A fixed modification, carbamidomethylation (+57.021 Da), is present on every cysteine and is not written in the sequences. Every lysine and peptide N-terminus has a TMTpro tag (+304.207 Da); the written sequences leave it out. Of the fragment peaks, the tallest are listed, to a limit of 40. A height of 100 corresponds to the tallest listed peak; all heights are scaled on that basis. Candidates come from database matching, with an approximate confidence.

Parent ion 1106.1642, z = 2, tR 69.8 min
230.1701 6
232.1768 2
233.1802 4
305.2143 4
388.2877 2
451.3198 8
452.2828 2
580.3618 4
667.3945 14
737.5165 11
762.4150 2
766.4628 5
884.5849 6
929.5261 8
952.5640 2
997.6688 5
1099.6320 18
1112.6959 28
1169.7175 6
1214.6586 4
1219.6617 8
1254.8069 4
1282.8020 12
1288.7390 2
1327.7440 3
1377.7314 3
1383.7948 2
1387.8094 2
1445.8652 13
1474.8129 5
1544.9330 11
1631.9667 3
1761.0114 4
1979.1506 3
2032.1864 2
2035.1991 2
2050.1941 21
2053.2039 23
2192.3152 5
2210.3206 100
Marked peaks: 451.3198 = y1 +K; 580.3618 = y2 +E; 667.3945 = y3 +S; 766.4628 = y4 +V; 929.5261 = y5 +Y; 1099.6320 = y7 +GI; 1214.6586 = y8 +D; 1327.7440 = y9 +L; 1474.8129 = y10 +F; 737.5165 = b1 +K; 884.5849 = b2 +F; 997.6688 = b3 +L; 1112.6959 = b4 +D; 1169.7175 = b5 +G; 1282.8020 = b6 +I; 1445.8652 = b7 +Y; 1544.9330 = b8 +V; 1631.9667 = b9 +S; 1761.0114 = b10 +E; 1254.8069 = a6; 305.2143 = cleaved tag
Suggested sequence: KFLDGIYVSEK (confident)
Monoisotopic mass: 2210.3132 Da
Matched intensity: 47%
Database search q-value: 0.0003
Precursor neutral mass: 2210.314 Da

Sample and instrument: The sample material stems from Rattus norvegicus. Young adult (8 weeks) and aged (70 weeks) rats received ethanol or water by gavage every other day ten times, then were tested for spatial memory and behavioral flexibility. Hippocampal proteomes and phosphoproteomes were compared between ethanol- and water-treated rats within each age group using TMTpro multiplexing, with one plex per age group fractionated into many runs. Experimental condition: material: hippocampus; time: aged (70 weeks old at start); tmt mix: ethanol gavage and water gavage rats; fraction: 15. Digestion enzyme: trypsin. MS used: Q Exactive HF.